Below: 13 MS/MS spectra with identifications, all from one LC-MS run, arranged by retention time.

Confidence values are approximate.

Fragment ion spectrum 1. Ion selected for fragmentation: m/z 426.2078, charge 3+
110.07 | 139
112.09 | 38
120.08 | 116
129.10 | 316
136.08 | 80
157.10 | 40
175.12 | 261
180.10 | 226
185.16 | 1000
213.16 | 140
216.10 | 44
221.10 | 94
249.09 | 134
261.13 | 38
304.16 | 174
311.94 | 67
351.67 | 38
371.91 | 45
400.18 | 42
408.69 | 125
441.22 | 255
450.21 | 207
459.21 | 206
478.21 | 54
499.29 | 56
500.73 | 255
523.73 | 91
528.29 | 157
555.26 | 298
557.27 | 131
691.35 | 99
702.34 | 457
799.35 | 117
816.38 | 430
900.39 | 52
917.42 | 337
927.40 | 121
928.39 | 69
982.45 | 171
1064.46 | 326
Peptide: VIM[Oxidation]TNFNHER
Est. probability: 99%
Formula: C54H85N17O17S; Mass error: -1.1 ppm; Cleavages seen: 8 of 9; Order not shown by the fragments: V1-I2
Marked peaks:
110.07 → imm H
112.09 → imm R-NH3
120.08 → imm F
175.12 → y1
185.16 → a2
213.16 → b2
216.10 → internal TN
221.10 → internal M[Oxidation]T-CO
249.09 → internal M[Oxidation]T
261.13 → internal IM[Oxidation]
304.16 → y2
351.67 → y5++
400.18 → y6-NH3++
408.69 → y6++
441.22 → y3
450.21 → y7-H2O++
459.21 → y7++
523.73 → y8-H2O++
555.26 → y4
557.27 → b5-H2O
702.34 → y5
799.35 → y6-NH3
816.38 → y6
900.39 → y7-NH3
917.42 → y7
1064.46 → y8

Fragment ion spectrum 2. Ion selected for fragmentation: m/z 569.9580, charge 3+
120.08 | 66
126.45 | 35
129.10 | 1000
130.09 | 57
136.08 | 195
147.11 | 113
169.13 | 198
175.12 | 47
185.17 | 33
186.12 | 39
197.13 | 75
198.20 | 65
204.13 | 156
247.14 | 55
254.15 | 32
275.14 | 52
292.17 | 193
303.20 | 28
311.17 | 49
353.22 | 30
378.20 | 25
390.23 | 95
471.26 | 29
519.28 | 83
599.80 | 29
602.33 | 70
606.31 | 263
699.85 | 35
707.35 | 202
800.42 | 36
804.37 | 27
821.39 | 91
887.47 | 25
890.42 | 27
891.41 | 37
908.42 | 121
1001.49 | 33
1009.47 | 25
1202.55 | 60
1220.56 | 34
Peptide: YKPVGGPTSNTSESVGK
Est. probability: 99%
Formula: C73H118N20O27; Mass error: +2.7 ppm; Cleavages seen: 13 of 16; Order not shown by the fragments: Y1-K2, P3-V4
Marked peaks:
129.10 → y1-H2O
130.09 → y1-NH3
136.08 → imm Y
147.11 → y1
169.13 → internal PV-CO
186.12 → y2-H2O
197.13 → internal PV
204.13 → y2
254.15 → internal PVG
275.14 → b2-NH3
292.17 → b2
303.20 → y3
311.17 → internal PVGG
390.23 → y4
471.26 → b4-NH3
519.28 → y5
602.33 → b6
606.31 → y6
699.85 → y15-H2O++
707.35 → y7
800.42 → b8
804.37 → y8-NH3
821.39 → y8
887.47 → b9
890.42 → y9-H2O
891.41 → y9-NH3
908.42 → y9
1001.49 → b10
1009.47 → y10
1202.55 → y13-H2O
1220.56 → y13

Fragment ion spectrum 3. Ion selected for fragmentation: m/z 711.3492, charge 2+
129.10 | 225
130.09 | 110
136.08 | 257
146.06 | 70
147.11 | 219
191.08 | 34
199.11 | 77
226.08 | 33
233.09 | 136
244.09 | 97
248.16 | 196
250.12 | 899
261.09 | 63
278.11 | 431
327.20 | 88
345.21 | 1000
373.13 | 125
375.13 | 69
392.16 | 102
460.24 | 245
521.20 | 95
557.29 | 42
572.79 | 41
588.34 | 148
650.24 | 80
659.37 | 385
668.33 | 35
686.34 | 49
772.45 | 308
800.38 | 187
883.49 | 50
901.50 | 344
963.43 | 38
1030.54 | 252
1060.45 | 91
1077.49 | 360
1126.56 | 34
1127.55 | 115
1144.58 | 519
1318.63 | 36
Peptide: NYNEEIAKDPTK
Est. probability: 99%
Formula: C61H96N16O23; Mass error: +0.3 ppm; Cleavages seen: 10 of 11; Order not shown by the fragments: N1-Y2
Marked peaks:
129.10 → y1-H2O
130.09 → y1-NH3
136.08 → imm Y
147.11 → y1
199.11 → internal PT
226.08 → internal NE-H2O
244.09 → internal NE
248.16 → y2
250.12 → a2
261.09 → b2-NH3
278.11 → b2
327.20 → y3-H2O
345.21 → y3
373.13 → internal NEE
375.13 → b3-NH3
392.16 → b3
460.24 → y4
521.20 → b4
572.79 → y10++
588.34 → y5
650.24 → b5
659.37 → y6
772.45 → y7
883.49 → y8-H2O
901.50 → y8
1030.54 → y9
1060.45 → b9-NH3
1077.49 → b9
1127.55 → y10-NH3
1144.58 → y10

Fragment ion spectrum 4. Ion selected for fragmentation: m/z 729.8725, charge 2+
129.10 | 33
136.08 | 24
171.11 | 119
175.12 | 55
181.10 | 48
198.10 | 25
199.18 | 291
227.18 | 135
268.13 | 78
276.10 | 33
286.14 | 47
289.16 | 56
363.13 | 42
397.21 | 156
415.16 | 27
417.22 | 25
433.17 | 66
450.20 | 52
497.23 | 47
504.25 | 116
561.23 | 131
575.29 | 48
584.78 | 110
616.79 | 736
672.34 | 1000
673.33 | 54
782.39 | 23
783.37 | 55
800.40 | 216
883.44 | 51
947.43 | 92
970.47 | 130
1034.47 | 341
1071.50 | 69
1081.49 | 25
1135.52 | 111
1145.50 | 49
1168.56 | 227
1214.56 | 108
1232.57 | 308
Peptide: ILPTSM[Oxidation]QPASQNR
Est. probability: 99%
Formula: C60H103N19O21S; Mass error: +0.5 ppm; Cleavages seen: 12 of 12; Order not shown by the fragments: none
Marked peaks:
175.12 → y1
199.18 → a2
227.18 → b2
268.13 → internal PTS-H2O
276.10 → internal M[Oxidation]Q
286.14 → internal PTS
289.16 → y2
363.13 → internal SM[Oxidation]Q
417.22 → y3
433.17 → internal PTSM[Oxidation]
504.25 → y4
561.23 → internal PTSM[Oxidation]Q
575.29 → y5
584.78 → y11-CH4SO++
616.79 → y11++
672.34 → y6
673.33 → y12++
782.39 → y7-H2O
783.37 → y7-NH3
800.40 → y7
883.44 → y8-CH4SO
947.43 → y8
970.47 → y9-CH4SO
1034.47 → y9
1135.52 → y10
1214.56 → y11-H2O
1232.57 → y11

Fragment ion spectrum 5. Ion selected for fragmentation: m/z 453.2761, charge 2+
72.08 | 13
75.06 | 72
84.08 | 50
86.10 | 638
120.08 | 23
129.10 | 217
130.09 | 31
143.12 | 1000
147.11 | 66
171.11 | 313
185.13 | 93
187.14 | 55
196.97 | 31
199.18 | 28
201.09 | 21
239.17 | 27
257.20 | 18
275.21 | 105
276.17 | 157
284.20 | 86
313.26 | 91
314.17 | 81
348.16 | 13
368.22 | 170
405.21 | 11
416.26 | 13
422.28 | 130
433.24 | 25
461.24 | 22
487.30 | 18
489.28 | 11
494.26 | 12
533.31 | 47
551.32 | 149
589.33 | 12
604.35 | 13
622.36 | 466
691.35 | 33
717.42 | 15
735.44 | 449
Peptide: GILAEFKK
Est. probability: 99%
Formula: C43H72N10O11; Mass error: -0.6 ppm; Cleavages seen: 6 of 7; Order not shown by the fragments: G1-I2
Marked peaks:
84.08 → imm K-NH3
86.10 → imm L/I
120.08 → imm F
129.10 → y1-H2O
130.09 → y1-NH3
143.12 → a2
147.11 → y1
171.11 → b2
185.13 → internal LA
201.09 → internal AE
257.20 → y2-H2O
275.21 → y2
276.17 → internal FK
284.20 → b3
314.17 → internal LAE
348.16 → internal AEF
368.22 → y6++
405.21 → internal EFK
422.28 → y3
461.24 → internal LAEF
533.31 → y4-H2O
551.32 → y4
604.35 → y5-H2O
622.36 → y5
717.42 → y6-H2O
735.44 → y6

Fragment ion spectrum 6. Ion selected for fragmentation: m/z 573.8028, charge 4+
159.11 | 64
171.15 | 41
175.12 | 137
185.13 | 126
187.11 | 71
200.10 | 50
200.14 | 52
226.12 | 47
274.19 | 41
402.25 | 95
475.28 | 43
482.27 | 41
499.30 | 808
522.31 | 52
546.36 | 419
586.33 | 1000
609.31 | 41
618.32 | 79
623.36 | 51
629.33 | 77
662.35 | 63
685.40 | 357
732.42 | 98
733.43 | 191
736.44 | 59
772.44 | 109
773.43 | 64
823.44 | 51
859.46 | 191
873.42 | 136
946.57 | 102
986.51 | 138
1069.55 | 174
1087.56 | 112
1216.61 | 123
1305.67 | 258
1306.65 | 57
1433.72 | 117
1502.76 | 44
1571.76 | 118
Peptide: ALAQQHSHITFAQSSVSPQVR
Est. probability: 99%
Formula: C99H158N32O31; Mass error: +2.2 ppm; Cleavages seen: 12 of 20; Order not shown by the fragments: A1-L2, A3-I9, F11-A12
Marked peaks:
159.11 → internal SV-CO
175.12 → y1
185.13 → b2
187.11 → internal SV
200.10 → internal AQ
226.12 → internal PQ
274.19 → y2
402.25 → y3
482.27 → y4-NH3
499.30 → y4
586.33 → y5
609.31 → b11-NH3++
685.40 → y6
772.44 → y7
859.46 → y8
986.51 → b9
1069.55 → b10-H2O
1087.56 → b10
1216.61 → b11-H2O
1305.67 → b12
1433.72 → b13
1502.76 → b14-H2O

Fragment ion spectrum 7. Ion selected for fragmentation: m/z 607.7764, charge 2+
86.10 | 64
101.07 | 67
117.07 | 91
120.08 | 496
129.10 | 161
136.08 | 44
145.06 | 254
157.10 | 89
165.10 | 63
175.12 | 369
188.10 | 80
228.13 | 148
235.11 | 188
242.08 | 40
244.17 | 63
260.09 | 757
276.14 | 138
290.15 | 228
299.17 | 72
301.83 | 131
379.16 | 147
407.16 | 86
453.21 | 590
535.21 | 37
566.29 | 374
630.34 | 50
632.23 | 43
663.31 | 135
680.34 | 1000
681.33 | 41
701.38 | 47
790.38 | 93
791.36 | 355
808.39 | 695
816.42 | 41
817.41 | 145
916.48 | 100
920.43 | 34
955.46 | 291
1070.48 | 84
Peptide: SGDFQNLYDR
Est. probability: 99%
Formula: C52H75N15O19; Mass error: +1.5 ppm; Cleavages seen: 8 of 9; Order not shown by the fragments: S1-G2
Marked peaks:
86.10 → imm L/I
101.07 → imm Q
117.07 → a2
120.08 → imm F
136.08 → imm Y
145.06 → b2
175.12 → y1
228.13 → internal NL
242.08 → b3-H2O
260.09 → b3
276.14 → internal FQ
290.15 → y2
379.16 → a4
407.16 → b4
453.21 → y3
535.21 → b5
566.29 → y4
632.23 → b6-NH3
663.31 → y5-NH3
680.34 → y5
790.38 → y6-H2O
791.36 → y6-NH3
808.39 → y6
955.46 → y7
1070.48 → y8

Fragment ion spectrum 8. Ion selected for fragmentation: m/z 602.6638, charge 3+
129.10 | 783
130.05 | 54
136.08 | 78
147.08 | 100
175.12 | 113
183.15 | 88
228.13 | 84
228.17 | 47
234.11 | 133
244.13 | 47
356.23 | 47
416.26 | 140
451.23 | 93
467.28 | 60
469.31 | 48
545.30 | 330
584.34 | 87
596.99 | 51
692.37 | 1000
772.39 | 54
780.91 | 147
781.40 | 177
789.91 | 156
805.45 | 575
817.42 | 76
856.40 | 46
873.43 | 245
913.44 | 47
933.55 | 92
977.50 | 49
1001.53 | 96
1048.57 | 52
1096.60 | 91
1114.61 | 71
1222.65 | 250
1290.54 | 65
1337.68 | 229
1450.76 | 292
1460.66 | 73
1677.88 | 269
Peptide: KVQLDSSDKLFEQLR
Est. probability: 99%
Formula: C79H132N22O26; Mass error: +0.7 ppm; Cleavages seen: 12 of 14; Order not shown by the fragments: Q13-L14
Marked peaks:
175.12 → y1
228.13 → internal VQ
228.17 → b2
244.13 → internal DK
356.23 → b3
416.26 → y3
467.28 → y7++
469.31 → b4
545.30 → y4
584.34 → b5
596.99 → parent-NH3+++
692.37 → y5
780.91 → y13-H2O++
781.40 → y13-NH3++
789.91 → y13++
805.45 → y6
856.40 → b8-NH3
873.43 → b8
933.55 → y7
1001.53 → b9
1048.57 → y8
1096.60 → b10-H2O
1114.61 → b10
1222.65 → y10
1337.68 → y11
1450.76 → y12
1677.88 → y14

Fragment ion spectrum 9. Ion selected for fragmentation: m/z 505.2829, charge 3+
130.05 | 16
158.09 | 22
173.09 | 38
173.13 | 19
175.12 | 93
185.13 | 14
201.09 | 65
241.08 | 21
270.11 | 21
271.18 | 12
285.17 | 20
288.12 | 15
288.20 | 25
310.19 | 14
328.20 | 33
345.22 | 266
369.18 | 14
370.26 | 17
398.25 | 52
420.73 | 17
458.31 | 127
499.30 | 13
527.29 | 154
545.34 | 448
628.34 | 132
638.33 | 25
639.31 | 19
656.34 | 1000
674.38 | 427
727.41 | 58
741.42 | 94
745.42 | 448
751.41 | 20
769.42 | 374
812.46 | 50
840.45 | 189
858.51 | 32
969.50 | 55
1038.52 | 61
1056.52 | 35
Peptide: RQLEEIAESLGLR
Est. probability: 99%
Formula: C64H112N20O22; Mass error: +0.6 ppm; Cleavages seen: 11 of 12; Order not shown by the fragments: R1-Q2
Marked peaks:
158.09 → y1-NH3
173.09 → internal AE-CO
175.12 → y1
185.13 → internal IA
201.09 → internal AE
270.11 → internal AES-H2O
271.18 → y2-NH3
285.17 → b2
288.12 → internal AES
288.20 → y2
328.20 → y3-NH3
345.22 → y3
370.26 → a3
398.25 → b3
420.73 → b7++
458.31 → y4
499.30 → a4
527.29 → b4
545.34 → y5
628.34 → a5
638.33 → b5-H2O
639.31 → b5-NH3
656.34 → b5
674.38 → y6
727.41 → y7-H2O
741.42 → a6
745.42 → y7
751.41 → b6-H2O
769.42 → b6
812.46 → a7
840.45 → b7
858.51 → y8
969.50 → b8
1038.52 → b9-H2O

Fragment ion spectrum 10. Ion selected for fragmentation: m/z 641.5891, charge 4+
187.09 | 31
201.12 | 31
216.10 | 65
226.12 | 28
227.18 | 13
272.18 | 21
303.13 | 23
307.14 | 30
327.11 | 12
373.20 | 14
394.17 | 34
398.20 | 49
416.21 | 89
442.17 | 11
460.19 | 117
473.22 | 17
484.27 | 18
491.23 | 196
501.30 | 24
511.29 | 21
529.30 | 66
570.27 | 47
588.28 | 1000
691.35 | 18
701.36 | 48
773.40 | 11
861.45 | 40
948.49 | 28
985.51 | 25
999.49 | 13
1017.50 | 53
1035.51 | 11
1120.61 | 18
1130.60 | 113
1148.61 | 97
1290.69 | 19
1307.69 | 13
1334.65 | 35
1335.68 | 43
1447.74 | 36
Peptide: LSSQIPQLSQHGISSLWIPPSC[Carbamidomethyl]K
Est. probability: 90%
Formula: C114H183N31O34S; Mass error: +0.3 ppm; Cleavages seen: 8 of 22; Order not shown by the fragments: L1-S2, S3-Q4, P6-W17, C22-K23
Marked peaks:
201.12 → b2
216.10 → internal SQ
226.12 → internal PQ
303.13 → internal SSQ
307.14 → y2
394.17 → y3
398.20 → b4-H2O
416.21 → b4
442.17 → internal PPSC[Carbamidomethyl]
473.22 → y4-H2O
491.23 → y4
501.30 → a5
511.29 → b5-H2O
529.30 → b5
570.27 → y5-H2O
588.28 → y5
691.35 → internal PQLSQH
701.36 → y6
773.40 → b15-H2O++

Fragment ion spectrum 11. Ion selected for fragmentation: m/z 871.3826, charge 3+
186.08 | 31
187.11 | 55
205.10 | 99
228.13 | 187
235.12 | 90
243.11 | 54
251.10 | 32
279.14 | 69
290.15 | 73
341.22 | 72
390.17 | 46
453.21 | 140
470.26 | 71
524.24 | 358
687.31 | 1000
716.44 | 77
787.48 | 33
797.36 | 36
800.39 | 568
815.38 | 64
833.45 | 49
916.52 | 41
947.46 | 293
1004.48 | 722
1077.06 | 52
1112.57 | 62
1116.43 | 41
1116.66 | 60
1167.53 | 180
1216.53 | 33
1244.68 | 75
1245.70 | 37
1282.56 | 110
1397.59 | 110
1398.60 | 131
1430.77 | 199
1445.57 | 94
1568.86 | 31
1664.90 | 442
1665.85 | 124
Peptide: LNLETDEGEDVDDYGFLYAYDR
Est. probability: 99%
Formula: C115H162N26O44; Mass error: +0.8 ppm; Cleavages seen: 14 of 21; Order not shown by the fragments: L1-N2, T5-E7, G8-V11, D21-R22
Marked peaks:
228.13 → b2
290.15 → y2
341.22 → b3
453.21 → y3
470.26 → b4
524.24 → y4
687.31 → y5
797.36 → b7-H2O
800.39 → y6
815.38 → b7
947.46 → y7
1004.48 → y8
1167.53 → y9
1282.56 → y10
1397.59 → y11
1398.60 → y11 13C
Further peaks fit a co-eluting peptide: FGGQATESAVPHWQSLEAPLFALR/3 at m/z 871.45, with b2 205.10, b4 390.17, y6 716.44, y7 787.48, y8 916.52, y12 1430.77

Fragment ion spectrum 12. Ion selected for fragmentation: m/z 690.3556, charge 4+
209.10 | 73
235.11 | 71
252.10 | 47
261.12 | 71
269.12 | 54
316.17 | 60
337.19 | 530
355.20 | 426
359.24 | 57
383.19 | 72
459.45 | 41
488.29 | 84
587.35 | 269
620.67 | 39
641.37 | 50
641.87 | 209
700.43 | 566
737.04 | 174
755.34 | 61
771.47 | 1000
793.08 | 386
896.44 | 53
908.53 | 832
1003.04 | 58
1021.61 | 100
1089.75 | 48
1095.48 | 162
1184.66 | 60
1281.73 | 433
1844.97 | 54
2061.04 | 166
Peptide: [Gln->pyro-Glu]-QGTIPAFGPSDHNTAPYLHAIVEALR
Est. probability: 90%
Formula: C125H188N34O37; Mass error: +2.1 ppm; Cleavages seen: 10 of 25; Order not shown by the fragments: Q1-I4, P5-F7, G8-A15, P16-Y17, A24-R26
Marked peaks:
209.10 → internal HA
252.10 → b3-H2O
261.12 → internal PY
316.17 → internal PAF
355.20 → a4
359.24 → y3
383.19 → b4
488.29 → y4
587.35 → y5
641.37 → y11++
700.43 → y6
771.47 → y7
908.53 → y8
1021.61 → y9
1281.73 → y11
2061.04 → y19

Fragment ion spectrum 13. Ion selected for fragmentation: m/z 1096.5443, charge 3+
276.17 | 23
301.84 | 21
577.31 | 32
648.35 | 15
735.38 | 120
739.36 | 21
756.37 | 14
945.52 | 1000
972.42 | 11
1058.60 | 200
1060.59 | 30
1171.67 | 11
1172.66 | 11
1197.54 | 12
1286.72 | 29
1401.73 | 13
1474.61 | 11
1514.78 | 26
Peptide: TLLDANQTDELDTGANTNDNLLPISAAMVTR
Est. probability: 90%
Formula: C136H227N39O53S; Mass error: +3.8 ppm; Cleavages seen: 8 of 30; Order not shown by the fragments: T1-T17, N18-N20, P23-I24, A27-V29, T30-R31
Marked peaks:
276.17 → y2
577.31 → y5
648.35 → y6
735.38 → y7
739.36 → b7-NH3
945.52 → y9
1058.60 → y10
1171.67 → y11
1172.66 → y11 13C
1514.78 → y14

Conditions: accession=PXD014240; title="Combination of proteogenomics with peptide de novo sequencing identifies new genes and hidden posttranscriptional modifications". The sample derives from Sordaria macrospora. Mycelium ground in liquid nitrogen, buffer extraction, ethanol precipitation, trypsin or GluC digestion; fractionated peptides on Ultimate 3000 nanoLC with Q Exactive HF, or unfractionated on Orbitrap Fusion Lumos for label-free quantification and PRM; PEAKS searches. Sample conditions: strain: R19027 (wild type); genotype: wild type; genome: PRJNA391581; material: mycelium; time: 7 days; medium: BMM liquid medium; method: trypsin digestion, pH 8. Digestion protease: trypsin.